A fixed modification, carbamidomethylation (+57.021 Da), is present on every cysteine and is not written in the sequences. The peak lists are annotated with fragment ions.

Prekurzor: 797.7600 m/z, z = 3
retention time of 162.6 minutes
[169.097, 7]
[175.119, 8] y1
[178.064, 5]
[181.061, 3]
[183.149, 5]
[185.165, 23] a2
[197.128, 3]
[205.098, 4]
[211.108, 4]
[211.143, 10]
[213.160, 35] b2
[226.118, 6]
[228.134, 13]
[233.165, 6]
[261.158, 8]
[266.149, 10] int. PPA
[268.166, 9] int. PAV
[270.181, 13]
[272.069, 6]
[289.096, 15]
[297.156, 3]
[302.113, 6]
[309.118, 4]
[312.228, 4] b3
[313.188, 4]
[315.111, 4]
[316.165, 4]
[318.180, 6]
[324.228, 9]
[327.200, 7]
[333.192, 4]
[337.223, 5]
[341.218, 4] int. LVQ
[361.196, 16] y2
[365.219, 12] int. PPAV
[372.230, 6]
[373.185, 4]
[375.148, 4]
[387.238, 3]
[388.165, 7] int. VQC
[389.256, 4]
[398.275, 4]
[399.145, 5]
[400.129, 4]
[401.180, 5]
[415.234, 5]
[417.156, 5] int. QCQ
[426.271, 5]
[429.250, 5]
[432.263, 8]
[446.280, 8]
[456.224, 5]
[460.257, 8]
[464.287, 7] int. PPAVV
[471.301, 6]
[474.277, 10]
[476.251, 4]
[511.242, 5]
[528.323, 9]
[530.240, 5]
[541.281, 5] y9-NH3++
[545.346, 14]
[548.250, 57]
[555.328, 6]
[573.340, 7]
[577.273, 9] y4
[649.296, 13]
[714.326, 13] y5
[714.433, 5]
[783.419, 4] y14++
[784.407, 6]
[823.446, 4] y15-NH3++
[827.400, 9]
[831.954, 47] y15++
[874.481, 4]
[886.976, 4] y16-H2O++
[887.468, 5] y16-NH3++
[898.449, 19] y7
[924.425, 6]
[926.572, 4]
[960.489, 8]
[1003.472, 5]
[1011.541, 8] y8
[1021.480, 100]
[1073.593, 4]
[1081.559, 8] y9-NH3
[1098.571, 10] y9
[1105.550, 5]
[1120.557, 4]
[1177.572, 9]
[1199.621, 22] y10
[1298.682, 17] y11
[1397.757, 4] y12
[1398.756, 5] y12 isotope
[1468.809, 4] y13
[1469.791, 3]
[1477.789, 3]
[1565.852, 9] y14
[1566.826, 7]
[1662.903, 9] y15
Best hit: VLVQCQPPAVVTSLALHSEWR isolated at M+1
Conf.: 0.85
Modified residues: only the fixed ones; Protein: LLGL scribble cell polarity complex component 2 (LLGL2, Q6P1M3); Position in protein: 581-601; Protein's organism: Homo sapiens; Observed mass: 2390.258 Da (M+1 peak); Residues the ladder does not order: V1-L2, Q4-Q6, A15-L16, S18-E19
Probable second peptide in the scan: GVLFGVPGAFTPGCSK [z=2] - b3 270.18, y5 548.25, b6 573.34, y6 649.30, y9 924.43, y10 1021.48, y12 1177.57

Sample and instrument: Biological source: Homo sapiens. Experimental condition: material: colon mucosa biopsy (sigmoid); clinical group: healthy control; method: nanoLC C18, Q Exactive Plus, positive DDA, label-free. Precursor fragmentation: HCD.